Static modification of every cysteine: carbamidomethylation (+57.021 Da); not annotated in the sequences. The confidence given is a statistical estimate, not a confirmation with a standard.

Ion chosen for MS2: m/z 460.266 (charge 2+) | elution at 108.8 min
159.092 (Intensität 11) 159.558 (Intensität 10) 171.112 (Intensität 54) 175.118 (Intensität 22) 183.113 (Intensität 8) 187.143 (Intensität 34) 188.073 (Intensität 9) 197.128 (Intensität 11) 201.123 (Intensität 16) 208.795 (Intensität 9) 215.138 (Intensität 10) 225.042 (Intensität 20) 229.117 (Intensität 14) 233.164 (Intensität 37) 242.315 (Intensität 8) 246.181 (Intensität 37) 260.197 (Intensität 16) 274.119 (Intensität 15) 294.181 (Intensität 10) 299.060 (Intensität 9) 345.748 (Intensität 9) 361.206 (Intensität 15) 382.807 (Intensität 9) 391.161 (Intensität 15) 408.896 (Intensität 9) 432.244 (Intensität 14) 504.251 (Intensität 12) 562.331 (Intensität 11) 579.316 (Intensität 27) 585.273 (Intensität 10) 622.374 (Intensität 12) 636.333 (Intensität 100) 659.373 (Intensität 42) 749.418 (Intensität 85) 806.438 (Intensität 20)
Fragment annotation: 246.181 (y2), 361.206 (y3), 432.244 (y4), 579.316 (y5), 636.333 (y6), 749.418 (y7), 171.112 (b2), 391.161 (int(GFAD))
Top hit: GILGFADVK
Conf.: almost certain, 99%
Formula: C43H70N10O12
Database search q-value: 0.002
Protein: Thiamine-phosphate synthase 1 (thiE1, O66833)
Taxon: Aquifex aeolicus
Residues the ladder does not order: G1-I2, V8-K9

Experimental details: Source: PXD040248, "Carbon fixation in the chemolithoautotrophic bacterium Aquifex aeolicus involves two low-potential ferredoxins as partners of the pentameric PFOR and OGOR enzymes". Organism of origin: Aquifex aeolicus. Sample conditions: strain: VF5; material: cells; medium: SME mineral medium with thiosulfate under H2/CO2; time: late exponential phase; extract: total protein extract (5% SDS), S-Trap digestion. The proteins underwent trypsin digestion. Data were collected with HCD fragmentation on Q Exactive.